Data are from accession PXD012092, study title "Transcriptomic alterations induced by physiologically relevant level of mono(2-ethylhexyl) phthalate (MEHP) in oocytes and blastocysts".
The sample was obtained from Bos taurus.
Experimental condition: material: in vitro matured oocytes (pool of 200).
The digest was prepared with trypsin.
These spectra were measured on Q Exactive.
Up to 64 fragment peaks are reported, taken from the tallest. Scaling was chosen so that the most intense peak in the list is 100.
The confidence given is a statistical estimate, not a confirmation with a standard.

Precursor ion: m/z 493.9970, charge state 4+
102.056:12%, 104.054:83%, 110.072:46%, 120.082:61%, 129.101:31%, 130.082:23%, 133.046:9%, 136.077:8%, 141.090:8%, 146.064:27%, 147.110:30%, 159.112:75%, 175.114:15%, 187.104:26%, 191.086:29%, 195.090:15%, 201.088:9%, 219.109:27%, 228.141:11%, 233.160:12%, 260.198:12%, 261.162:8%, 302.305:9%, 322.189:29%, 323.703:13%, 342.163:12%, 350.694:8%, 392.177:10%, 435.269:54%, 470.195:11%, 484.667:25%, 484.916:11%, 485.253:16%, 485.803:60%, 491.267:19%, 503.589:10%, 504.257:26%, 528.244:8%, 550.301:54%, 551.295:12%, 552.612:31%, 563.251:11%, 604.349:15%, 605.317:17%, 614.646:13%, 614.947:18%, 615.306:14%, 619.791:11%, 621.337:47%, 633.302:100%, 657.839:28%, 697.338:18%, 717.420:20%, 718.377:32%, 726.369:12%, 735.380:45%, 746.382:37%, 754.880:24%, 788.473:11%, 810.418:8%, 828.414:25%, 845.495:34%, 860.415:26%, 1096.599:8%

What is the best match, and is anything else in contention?
MSVFGHSMGGHGALIC(cam)ALK
Probability correct: 99%
Not ruled out: none found

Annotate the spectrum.
mz,ion
260.198,y2 +LK
491.267,y4 +C(cam)A
604.349,y5 +I
788.473,y7 +AL
845.495,y8 +G
1096.599,y11 +GGH
657.839,y13²⁺ +SM
726.369,y14²⁺ +H
754.880,y15²⁺ +G
503.589,y15³⁺
828.414,y16²⁺ +F
552.612,y16³⁺
614.646,y18³⁺ +SV
129.101,y1-H2O
191.086,a2
104.054,M immonium
110.072,H immonium
120.082,F immonium

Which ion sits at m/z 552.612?
The signal at m/z 552.612 is annotated y16³⁺: the last 16 residues (FGHSMGGHGALICALK), charge 3+.